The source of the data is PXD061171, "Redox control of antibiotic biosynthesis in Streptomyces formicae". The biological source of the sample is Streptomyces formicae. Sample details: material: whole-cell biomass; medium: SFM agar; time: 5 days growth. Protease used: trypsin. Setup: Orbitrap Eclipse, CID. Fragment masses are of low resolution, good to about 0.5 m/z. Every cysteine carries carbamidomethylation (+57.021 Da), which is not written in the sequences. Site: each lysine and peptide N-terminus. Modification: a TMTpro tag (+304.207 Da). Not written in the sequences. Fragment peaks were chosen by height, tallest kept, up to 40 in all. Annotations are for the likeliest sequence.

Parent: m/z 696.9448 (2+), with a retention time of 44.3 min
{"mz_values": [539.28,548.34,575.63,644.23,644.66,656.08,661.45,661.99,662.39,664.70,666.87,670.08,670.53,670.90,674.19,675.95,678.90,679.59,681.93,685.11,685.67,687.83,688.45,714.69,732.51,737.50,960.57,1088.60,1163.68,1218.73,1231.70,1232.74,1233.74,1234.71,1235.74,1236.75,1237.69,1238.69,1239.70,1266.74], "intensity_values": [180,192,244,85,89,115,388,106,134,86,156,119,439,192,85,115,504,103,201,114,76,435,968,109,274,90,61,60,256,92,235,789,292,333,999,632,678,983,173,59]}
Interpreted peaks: 548.34 = y2 +PK; 732.51 = y4 +PS; 661.45 = b3 +SLR; 644.23 = b3-NH3; 687.83 = p-H2O^2
Assignment: SLRPSPK - 85% / anything else - 15%
Modified residues: only the fixed ones; Chemical formula: C50[13C]14H111N13[15N]4O16; Monoisotopic mass: 1391.8746 Da; Share of listed intensity explained: 12%; Cleavages seen: 2 of 6; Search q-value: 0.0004; Species: Streptomyces formicae